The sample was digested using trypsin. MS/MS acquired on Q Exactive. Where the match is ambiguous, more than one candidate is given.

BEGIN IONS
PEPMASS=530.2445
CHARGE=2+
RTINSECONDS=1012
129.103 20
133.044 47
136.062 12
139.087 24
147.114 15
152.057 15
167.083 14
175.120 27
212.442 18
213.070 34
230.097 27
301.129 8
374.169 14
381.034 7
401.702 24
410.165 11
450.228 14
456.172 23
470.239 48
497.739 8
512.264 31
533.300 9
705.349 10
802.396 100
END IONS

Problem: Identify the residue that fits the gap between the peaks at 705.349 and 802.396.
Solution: Here the gap is 97.047, a match for proline (P) with its residue mass of 97.053.

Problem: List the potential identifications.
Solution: C(cam)PPGDADVTK
Confidence in the match: near certain, 99%

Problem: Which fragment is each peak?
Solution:
* 129.10 = y1-18
* 133.04 = a1
* 147.11 = y1
* 230.10 = a2
* 401.70 = y8^2
* 450.23 = y9^2
* 456.17 = int. PGDAD
* 533.30 = y5
* 705.35 = y7
* 802.40 = y8